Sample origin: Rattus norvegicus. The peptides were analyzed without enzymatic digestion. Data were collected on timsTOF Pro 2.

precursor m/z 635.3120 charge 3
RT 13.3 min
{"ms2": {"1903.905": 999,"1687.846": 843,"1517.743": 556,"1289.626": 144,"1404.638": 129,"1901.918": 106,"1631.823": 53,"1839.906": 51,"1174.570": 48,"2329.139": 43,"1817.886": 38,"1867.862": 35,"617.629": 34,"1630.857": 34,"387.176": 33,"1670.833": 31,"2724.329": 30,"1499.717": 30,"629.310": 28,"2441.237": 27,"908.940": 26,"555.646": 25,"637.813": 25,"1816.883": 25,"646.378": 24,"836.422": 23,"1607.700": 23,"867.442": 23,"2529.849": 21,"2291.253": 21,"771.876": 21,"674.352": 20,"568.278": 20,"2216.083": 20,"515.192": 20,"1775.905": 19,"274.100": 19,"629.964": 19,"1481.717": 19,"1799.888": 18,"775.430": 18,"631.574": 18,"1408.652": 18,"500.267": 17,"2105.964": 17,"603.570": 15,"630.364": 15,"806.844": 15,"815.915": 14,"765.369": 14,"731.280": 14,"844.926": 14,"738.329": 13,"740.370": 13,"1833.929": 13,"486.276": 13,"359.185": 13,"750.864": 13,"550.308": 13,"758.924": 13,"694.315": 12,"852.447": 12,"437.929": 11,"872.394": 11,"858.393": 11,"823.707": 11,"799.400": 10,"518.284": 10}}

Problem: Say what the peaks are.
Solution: 518.28 y4, 646.38 y5, 775.43 y6, 1289.63 y10, 1404.64 y11, 1517.74 y12, 1630.86 y13, 815.92 y13(2+), 1687.85 y14, 1816.88 y15, 908.94 y15(2+), 274.10 b3, 387.18 b4, 500.27 b5, 771.88 b13(2+), 694.32 y11-NH3(2+), 1499.72 y12-H2O, 750.86 y12-NH3(2+), 1670.83 y14-NH3, 1799.89 y15-NH3, 359.19 a4, 629.31 precursor-H2O(3+), 1903.91 precursor, 1817.89 y15 13C

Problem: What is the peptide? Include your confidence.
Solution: SEGILDDRNEEKRITE
Chance of being right: 99%